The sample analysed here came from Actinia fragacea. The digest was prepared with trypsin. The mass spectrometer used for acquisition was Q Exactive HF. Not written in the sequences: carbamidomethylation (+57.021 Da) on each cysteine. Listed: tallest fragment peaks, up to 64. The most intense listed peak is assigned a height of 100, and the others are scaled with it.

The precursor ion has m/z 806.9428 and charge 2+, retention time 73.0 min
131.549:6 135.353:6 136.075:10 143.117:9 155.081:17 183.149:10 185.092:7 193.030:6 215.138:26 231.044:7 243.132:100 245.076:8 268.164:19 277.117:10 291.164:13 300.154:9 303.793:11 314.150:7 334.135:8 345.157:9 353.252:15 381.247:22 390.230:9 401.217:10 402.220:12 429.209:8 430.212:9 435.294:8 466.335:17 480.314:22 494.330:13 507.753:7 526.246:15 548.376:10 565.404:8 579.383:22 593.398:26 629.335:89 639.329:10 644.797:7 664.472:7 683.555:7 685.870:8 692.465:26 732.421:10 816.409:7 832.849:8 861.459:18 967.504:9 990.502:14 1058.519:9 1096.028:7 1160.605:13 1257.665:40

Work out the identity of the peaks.
291.164 y3, 390.230 y4, 732.421 y7, 861.459 y8, 990.502 y9, 1160.605 y11, 1257.665 y12, 629.335 y12(2+), 685.870 y13(2+), 243.132 b2, 215.138 a2, 155.081 int(PG), 268.164 int(IPG), 300.154 int(GLE), 381.247 int(IPGL), 526.246 int(PGLEE), 639.329 int(PGLEEL)

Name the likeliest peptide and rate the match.
LEIPGLEELTQVGSK
How sure: 0.99
Lower-ranked matches: n/a

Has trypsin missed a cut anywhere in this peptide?
No.

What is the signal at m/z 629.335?
It is y12(2+) at m/z 629.335: the last 12 residues (PGLEELTQVGSK), charge 2+.

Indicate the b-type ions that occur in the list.
b2.

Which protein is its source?
beta-N-acetylhexosaminidase (LOC116300354, A0A6P8IC66, Actinia tenebrosa), residues 386 to 400.